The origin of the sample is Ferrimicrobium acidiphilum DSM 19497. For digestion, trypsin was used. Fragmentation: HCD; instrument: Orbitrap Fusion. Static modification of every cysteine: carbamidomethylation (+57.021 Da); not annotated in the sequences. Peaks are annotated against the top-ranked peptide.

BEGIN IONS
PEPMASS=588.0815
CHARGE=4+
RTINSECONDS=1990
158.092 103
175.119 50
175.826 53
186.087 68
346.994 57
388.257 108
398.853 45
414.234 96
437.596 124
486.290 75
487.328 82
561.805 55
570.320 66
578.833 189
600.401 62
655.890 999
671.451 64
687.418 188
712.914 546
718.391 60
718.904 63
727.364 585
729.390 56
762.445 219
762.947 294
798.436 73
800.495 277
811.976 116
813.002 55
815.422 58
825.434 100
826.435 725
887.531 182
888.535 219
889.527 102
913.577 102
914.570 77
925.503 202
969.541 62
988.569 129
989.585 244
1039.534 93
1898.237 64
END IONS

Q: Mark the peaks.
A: 388.257 = y3+ | 487.328 = y4+ | 600.401 = y5+ | 671.451 = y6+ | 800.495 = y7+ | 913.577 = y8+ | 655.890 = y12++ | 437.596 = y12+++ | 712.914 = y13++ | 762.445 = y14++ | 811.976 = y15++ | 414.234 = b4+ | 727.364 = b7+ | 826.435 = b8+ | 925.503 = b9+ | 1039.534 = b10+ | 798.436 = a8+ | 762.947 = y14++ isotope

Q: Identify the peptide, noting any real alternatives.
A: KDVAPSEVVNPGDKIEALVLQK (confidence 99%)

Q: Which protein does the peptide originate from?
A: 30S ribosomal protein S1 (rpsA, A0A0D8FSJ1), residues 79 to 100.

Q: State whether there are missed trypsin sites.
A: 2: after K1 and K14.